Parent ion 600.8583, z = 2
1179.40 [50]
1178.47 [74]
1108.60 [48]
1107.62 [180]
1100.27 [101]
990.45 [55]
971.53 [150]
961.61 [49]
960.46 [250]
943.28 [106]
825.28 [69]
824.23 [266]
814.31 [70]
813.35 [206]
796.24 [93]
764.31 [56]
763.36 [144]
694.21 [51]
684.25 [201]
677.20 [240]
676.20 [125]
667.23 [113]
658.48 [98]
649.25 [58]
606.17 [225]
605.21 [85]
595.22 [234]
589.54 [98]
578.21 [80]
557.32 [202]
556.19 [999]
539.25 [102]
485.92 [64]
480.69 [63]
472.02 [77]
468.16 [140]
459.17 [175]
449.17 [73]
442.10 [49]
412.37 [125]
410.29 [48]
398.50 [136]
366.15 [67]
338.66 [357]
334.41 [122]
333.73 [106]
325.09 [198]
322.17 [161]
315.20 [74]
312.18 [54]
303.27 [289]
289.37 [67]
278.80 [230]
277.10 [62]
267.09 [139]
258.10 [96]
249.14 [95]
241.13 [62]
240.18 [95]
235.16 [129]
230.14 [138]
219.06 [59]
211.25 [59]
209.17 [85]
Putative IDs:
1. PINIPTHLPAK [0.90]
Molecular formula: C56H93N15O14; Precursor error: -0.5 ppm; Organism: Bacillus subtilis; Stretches of unproven order: P1-I2, T6-L8, P9-K11
Peak assignments: 315.20 [y_3+], 333.73 [y_6++], 763.36 [y_7+], 990.45 [y_9+], 211.25 [b_2+], 325.09 [b_3+], 649.25 [y_6-NH3+], 764.31 [y_7+ iso1]

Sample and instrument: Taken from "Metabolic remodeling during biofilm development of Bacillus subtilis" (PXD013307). Sample from Bacillus subtilis subsp. subtilis NCIB 3610 = ATCC 6051 = DSM 10. The sample: strain: NCIB 3610; material: pellicle biofilm cells; time: 32 h. Protease: trypsin. The fragmentation method was HCD. Low-resolution MS/MS; allow 0.5 m/z on fragment masses.